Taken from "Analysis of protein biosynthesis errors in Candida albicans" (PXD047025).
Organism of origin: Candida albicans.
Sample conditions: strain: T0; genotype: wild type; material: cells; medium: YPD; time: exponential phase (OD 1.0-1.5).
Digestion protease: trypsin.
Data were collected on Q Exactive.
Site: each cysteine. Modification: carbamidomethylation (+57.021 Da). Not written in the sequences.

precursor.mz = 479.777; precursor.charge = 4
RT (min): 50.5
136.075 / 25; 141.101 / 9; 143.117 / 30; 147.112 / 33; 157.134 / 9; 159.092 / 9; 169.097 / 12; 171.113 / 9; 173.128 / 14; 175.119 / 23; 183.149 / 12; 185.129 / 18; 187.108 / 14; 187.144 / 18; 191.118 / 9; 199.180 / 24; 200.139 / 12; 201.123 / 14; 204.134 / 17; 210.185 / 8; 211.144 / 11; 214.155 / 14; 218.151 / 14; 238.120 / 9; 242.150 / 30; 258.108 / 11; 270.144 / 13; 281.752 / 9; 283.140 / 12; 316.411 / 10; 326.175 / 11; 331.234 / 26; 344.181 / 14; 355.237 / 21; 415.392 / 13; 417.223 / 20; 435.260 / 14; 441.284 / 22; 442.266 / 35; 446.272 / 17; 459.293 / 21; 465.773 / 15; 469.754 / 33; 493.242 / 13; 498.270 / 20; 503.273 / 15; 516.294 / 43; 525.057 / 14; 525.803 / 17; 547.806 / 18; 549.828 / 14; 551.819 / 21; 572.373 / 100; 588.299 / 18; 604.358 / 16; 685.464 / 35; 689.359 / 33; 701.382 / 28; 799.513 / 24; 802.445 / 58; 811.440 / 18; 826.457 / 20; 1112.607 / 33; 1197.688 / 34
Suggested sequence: SDKISGILATKIDQSIAR
Match probability: 0.99
Could also be: none
Molecular formula: C82H146N24O28; Monoisotopic mass: 1915.0738 Da; Intensity explained: 24%; Backbone bonds with an ion: 9 of 17; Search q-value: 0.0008; From protein: Ecm1p (ECM1, A0A1D8PLZ5); Species: Candida albicans; Precursor neutral mass: 1915.079 Da
Fragment annotation: y1 (175.12), y4 (446.27), y6 (689.36), y7 (802.45), y8^2 (465.77), y9^2 (516.29), y10^2 (551.82), b6 (588.30), b7 (701.38), y11-H2O (1197.69), internal GILA (355.24)